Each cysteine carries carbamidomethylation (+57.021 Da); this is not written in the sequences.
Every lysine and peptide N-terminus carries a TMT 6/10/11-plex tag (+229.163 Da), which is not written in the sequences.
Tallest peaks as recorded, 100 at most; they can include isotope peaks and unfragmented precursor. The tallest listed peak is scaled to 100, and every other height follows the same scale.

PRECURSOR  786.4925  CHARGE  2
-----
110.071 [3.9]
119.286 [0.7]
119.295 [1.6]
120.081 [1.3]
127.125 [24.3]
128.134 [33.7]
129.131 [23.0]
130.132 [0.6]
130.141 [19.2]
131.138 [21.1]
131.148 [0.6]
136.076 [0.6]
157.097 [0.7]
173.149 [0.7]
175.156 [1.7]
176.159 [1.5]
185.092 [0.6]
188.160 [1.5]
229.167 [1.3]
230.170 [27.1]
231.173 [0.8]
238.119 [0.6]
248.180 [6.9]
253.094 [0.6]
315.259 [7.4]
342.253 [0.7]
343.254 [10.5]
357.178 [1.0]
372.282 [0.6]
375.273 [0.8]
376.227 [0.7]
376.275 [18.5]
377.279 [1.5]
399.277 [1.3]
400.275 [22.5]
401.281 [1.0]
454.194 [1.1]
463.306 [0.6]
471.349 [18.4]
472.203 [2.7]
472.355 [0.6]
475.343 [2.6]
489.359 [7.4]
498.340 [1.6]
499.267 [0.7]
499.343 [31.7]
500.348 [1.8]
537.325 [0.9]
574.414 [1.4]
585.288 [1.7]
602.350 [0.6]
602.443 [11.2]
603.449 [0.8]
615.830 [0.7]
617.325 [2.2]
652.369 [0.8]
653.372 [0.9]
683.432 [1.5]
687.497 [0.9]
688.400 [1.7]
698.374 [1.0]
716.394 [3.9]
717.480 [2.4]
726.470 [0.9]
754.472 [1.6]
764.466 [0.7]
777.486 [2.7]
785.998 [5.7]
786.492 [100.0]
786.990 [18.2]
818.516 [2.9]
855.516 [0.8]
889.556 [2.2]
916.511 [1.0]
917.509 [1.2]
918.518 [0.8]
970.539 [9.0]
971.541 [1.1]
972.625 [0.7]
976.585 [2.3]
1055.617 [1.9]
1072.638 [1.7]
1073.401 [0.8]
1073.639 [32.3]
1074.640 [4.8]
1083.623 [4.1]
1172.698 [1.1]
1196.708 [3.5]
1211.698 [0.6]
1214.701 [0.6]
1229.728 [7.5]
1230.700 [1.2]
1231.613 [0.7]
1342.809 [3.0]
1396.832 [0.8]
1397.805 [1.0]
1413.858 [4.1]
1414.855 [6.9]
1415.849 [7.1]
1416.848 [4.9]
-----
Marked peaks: 127.125 reporter ion | 128.134 reporter ion | 129.131 reporter ion | 130.132 reporter ion | 130.141 reporter ion | 131.138 reporter ion | 131.148 reporter ion | 157.097 int GV | 185.092 int PS | 230.170 whole tag | 231.173 whole tag M+1 | 315.259 a1 | 343.254 b1 | 357.178 int PSAT | 372.282 a2 | 376.275 y1 | 377.279 y1 M+1 | 400.275 b2 | 401.281 b2 M+1 | 471.349 a3 | 472.203 int PSATD | 472.355 a3 M+1 | 489.359 y2 | 499.343 b3 | 500.348 b3 M+1 | 537.325 y8++ | 585.288 int PSATDI | 602.443 y3 | 603.449 y3 M+1 | 683.432 b5 | 777.486 precursor-H2O++ | 786.492 precursor++ | 786.990 precursor++ M+1 | 818.516 y5 | 855.516 b7 | 889.556 y6 | 970.539 b8 | 971.541 b8 M+1 | 976.585 y7 | 1073.639 y8 | 1074.640 y8 M+1 | 1083.623 b9 | 1172.698 y9 | 1196.708 b10 | 1229.728 y10
Potential peptides:
* IGVPSATDIIK (99%)
Modified residues: only the fixed ones | Chemical formula: C66[13C]8H128N14[15N]2O20 | Bond coverage: 10 of 10

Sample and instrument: Source species: Gallus gallus. Experimental condition: strain: specific-pathogen-free chicken; material: bursa of Fabricius; fraction: 8. Cleavage enzyme: trypsin. MS/MS on Q Exactive Plus, fragmentation by HCD.